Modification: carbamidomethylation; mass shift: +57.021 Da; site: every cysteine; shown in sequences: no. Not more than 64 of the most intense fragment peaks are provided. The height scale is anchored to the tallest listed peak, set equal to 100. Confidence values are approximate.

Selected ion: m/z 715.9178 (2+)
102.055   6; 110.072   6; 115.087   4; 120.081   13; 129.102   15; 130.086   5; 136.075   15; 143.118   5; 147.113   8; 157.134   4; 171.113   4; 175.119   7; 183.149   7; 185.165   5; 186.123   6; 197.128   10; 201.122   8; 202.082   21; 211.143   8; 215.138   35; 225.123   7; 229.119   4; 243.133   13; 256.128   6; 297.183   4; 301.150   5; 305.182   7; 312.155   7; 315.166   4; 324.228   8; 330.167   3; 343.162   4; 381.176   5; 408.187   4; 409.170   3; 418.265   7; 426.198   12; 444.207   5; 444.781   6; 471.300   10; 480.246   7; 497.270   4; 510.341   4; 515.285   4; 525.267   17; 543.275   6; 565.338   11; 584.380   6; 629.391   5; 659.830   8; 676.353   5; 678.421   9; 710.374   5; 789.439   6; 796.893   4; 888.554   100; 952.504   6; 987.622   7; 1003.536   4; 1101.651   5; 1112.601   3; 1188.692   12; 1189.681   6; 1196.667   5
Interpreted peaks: y1 (147.113) | y3 (305.182) | y4 (418.265) | y5 (565.338) | y6 (678.421) | y8 (888.554) | y8++ (444.781) | y9 (987.622) | y10 (1101.651) | y11 (1188.692) | b2 (243.133) | b3 (330.167) | b4 (444.207) | b5 (543.275) | y1-H2O (129.102) | y1-NH3 (130.086) | y2-NH3 (201.122) | b2-H2O (225.123) | b3-H2O (312.155) | b4-H2O (426.198) | b5-H2O (525.267) | b11-NH3 (1196.667) | a1 (102.055) | a2 (215.138) | a5 (515.285) | int PI-CO (183.149) | int VP (197.128) | int SN (202.082) | int PI (211.143) | int SNV (301.150) | int LSN (315.166) | int PII (324.228) | int PIIFL (584.380) | immonium F (120.081)
Shortlist:
- ELSNVPIIFLSAK - 0.99
Mods: none; Molecular formula: C67H111N15O19; Calculated monoisotopic mass: 1429.8181 Da; Mass error: +2.1 ppm; Source protein: YvrH (BATR1942_18425, A0ABM5M366); Residues: 74-86; Species: Bacillus atrophaeus; Observed mass: 1429.821 Da; Residues whose order the peaks leave open: E1-L2, P6-I7, S11-A12

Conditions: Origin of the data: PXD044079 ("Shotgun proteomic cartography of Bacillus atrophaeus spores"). Sample origin: Bacillus atrophaeus ATCC 9372. Recorded for this sample: strain: ATCC 9372; material: spores; extract: SDS-PAGE single band, trypsin digest. Protease for the digest: trypsin. Instrument | Q Exactive HF.